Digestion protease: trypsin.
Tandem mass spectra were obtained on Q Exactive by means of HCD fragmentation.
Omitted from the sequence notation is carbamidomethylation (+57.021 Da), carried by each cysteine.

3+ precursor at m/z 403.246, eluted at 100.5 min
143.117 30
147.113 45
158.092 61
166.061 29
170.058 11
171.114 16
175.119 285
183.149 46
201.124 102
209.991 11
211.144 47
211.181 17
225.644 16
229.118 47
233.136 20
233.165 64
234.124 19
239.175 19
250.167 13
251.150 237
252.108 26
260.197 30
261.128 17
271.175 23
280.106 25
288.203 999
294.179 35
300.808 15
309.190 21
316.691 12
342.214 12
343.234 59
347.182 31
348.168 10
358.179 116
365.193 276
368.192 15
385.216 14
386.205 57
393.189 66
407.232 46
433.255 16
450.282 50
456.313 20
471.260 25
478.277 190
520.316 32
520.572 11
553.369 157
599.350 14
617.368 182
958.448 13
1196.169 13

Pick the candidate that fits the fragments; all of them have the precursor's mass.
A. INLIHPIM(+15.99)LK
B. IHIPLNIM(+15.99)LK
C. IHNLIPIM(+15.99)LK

The answer is IHNLIPIM(+15.99)LK, option C.

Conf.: high
Fragment ions: 365.193 is b3 | 251.150 is b2 | 478.277 is b4 | 617.368 is y5 | 553.369 is y5-CH4SO | 358.179 is internal PIM(+15.99) | 343.234 is y3-CH4SO | 450.282 is a4 | 407.232 is y3 | 147.113 is y1 | 520.316 is y4 | 347.182 is b3-H2O | 260.197 is y2 | 471.260 is internal IPIM(+15.99) | 309.190 is y5(2+) | 233.136 is b2-H2O | 348.168 is b3-NH3